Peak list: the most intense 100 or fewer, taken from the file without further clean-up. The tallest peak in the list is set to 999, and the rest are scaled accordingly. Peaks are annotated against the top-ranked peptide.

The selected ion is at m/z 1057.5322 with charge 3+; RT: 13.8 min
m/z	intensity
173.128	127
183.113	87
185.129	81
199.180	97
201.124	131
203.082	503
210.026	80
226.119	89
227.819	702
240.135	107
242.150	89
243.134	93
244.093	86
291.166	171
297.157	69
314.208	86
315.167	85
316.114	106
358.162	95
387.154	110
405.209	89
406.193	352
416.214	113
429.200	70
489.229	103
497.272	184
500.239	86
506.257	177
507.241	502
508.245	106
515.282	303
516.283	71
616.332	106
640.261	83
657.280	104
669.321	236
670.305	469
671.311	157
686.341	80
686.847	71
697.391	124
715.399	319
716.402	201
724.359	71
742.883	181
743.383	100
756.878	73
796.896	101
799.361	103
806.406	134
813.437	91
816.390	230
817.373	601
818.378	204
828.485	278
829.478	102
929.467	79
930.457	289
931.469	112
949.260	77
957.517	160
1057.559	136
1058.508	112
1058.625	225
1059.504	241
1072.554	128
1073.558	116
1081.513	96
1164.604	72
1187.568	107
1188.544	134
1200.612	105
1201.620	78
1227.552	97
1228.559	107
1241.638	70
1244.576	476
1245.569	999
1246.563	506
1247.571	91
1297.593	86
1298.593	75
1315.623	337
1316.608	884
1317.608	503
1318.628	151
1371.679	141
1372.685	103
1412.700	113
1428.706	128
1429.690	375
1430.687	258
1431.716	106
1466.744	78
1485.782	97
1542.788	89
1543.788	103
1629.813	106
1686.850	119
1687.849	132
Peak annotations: 291.17 -> y3 | 406.19 -> y4 | 507.24 -> y5 | 670.31 -> y6 | 817.37 -> y7 | 930.46 -> y8 | 1059.50 -> y9 | 1188.54 -> y10 | 1245.57 -> y11 | 1316.61 -> y12 | 1429.69 -> y13 | 1629.81 -> y15 | 1428.71 -> y27^2 | 315.17 -> b3 | 416.21 -> b4 | 515.28 -> b5 | 616.33 -> b6 | 715.40 -> b7 | 828.49 -> b8 | 957.52 -> b9 | 1072.55 -> b10 | 1200.61 -> b11 | 1371.68 -> b13 | 686.34 -> b13^2 | 742.88 -> b14^2 | 489.23 -> y5-18 | 799.36 -> y7-18 | 1227.55 -> y11-18 | 226.12 -> b2-18 | 297.16 -> b3-18 | 497.27 -> b5-18 | 697.39 -> b7-18 | 1466.74 -> b14-18 | 806.41 -> b16-17^2 | 1431.72 -> b27-18^2 | 173.13 -> internal-TV-28 | 183.11 -> internal-TV-18 | 185.13 -> internal-LA | 201.12 -> internal-TV | 242.15 -> internal-LAG | 243.13 -> internal-IE | 244.09 -> internal-DQ | 314.21 -> internal-TVI | 316.11 -> internal-GEE | 358.16 -> internal-IED | 387.15 -> internal-AGEE | 429.20 -> internal-GEEI | 508.25 -> y5+i | 516.28 -> b5+i | 671.31 -> y6+i | 686.85 -> b13^2+i | 716.40 -> b7+i | 743.38 -> b14^2+i | 818.38 -> y7+i | 1073.56 -> b10+i | 1201.62 -> b11+i | 1228.56 -> y11-18+i | 1246.56 -> y11+i | 1247.57 -> y11+2i | 1317.61 -> y12+i | 1372.69 -> b13+i | 1430.69 -> y13+i
Suggested sequence: DKATVTVIEDQGNLGSLLAGEEIFYTN(deam)GSK [95%]
Mods: deamidation on N27 | Molecular formula: C138H220N34O51 | Theoretical neutral mass: 3169.5667 Da | Precursor mass error: +2.6 ppm | Protein match: Major outer membrane protein (cmp, J9PEU1) | Neutral mass: 3169.575 Da

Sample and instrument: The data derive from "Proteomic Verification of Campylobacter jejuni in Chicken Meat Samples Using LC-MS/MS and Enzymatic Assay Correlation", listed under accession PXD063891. Source species: Campylobacter jejuni. The sample: material: bacterial colonies isolated from retail chicken meat; medium: selective agar, microaerobic, 37 °C; extract: whole-cell lysate, in-gel trypsin digest. The protease used was trypsin. These spectra were measured on Orbitrap Exploris 240.